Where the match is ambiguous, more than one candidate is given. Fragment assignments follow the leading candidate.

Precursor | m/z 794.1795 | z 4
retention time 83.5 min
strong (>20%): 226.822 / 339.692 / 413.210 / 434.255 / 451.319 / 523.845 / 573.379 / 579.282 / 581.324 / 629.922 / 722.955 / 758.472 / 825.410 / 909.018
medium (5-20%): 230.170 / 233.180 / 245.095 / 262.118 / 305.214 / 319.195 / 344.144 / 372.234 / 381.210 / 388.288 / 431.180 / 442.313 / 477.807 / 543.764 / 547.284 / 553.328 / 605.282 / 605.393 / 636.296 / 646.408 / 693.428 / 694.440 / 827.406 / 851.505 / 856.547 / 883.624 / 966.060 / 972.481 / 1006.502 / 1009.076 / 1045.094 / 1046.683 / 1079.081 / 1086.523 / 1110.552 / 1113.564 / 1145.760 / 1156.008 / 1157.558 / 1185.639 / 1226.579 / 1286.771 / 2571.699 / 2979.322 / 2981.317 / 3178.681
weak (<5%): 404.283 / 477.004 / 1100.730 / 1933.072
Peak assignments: 245.095 is int. PM[+15.9949]; 262.118 is int. FN; 305.214 is tag ion; 344.144 is int. IDD; 431.180 is int. SIDD; 434.255 is b1; 442.313 is y2++; 451.319 is y1; 523.845 is y3++; 553.328 is a2; 573.379 is y4++; 581.324 is b2; 629.922 is y5++; 694.440 is y6++; 722.955 is y7++; 758.472 is y8++; 825.410 is b4; 851.505 is y10++; 883.624 is y2; 909.018 is y11++; 972.481 is b5; 1009.076 is y13++; 1046.683 is y3; 1086.523 is b6; 1145.760 is y4; 1157.558 is b7; 1226.579 is b8-H2O
Peptide: [+304.2071]-EFPM[+15.9949]FNASIDDAAGEIVYK[+304.2071]K[+304.2071]
Match probability: 0.65
Other candidates: [+304.2071]-EFPM[+15.9949]FNASIDDAAGELVYK[+304.2071]K[+304.2071] (0.35)
The I/L forms fit the peaks equally well.
Measured neutral mass: 3172.689 Da

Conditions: Taxonomy: Bdellovibrio bacteriovorus HD100. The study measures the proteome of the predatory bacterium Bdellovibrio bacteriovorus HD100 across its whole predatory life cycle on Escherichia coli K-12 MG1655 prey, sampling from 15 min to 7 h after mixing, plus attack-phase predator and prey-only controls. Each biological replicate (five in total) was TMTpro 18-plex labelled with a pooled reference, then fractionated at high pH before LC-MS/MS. Recorded for this sample: strain: HD100 and K-12 MG1655; material: cell pellet; genotype: wild type; medium: Ca/HEPES buffer. Proteins were subjected to digestion with trypsin. Acquisition was done on Orbitrap Fusion Lumos.